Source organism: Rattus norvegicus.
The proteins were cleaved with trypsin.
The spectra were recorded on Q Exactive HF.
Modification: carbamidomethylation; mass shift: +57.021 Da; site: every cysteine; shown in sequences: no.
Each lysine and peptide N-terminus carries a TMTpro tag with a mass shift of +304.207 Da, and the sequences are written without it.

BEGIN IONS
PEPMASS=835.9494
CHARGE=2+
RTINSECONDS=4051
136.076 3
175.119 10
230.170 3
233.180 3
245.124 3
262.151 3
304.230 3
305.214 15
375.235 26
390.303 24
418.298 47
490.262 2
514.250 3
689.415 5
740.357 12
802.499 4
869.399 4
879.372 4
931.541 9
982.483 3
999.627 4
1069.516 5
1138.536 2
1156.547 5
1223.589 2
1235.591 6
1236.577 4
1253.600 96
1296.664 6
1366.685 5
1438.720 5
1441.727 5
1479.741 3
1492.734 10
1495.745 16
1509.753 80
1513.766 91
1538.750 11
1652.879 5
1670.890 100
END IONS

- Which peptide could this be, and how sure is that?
  LPSSIEYSDLSR
Reliability: very high, 99%
Other contenders: n/a

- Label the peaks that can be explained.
  136.076 -> imm(Y); 175.119 -> y(1)+; 245.124 -> y(2)-NH3+; 262.151 -> y(2)+; 305.214 -> whole tag; 375.235 -> y(3)+; 390.303 -> a(1)+; 418.298 -> b(1)+; 490.262 -> y(4)+; 514.250 -> internal PSSIE; 689.415 -> b(4)+; 740.357 -> y(6)+; 802.499 -> b(5)+; 869.399 -> y(7)+; 931.541 -> b(6)+; 982.483 -> y(8)+; 1069.516 -> y(9)+; 1138.536 -> y(10)-H2O+; 1156.547 -> y(10)+; 1235.591 -> y(11)-H2O+; 1236.577 -> y(11)-NH3+; 1253.600 -> y(11)+; 1296.664 -> b(9)+; 1670.890 -> parent+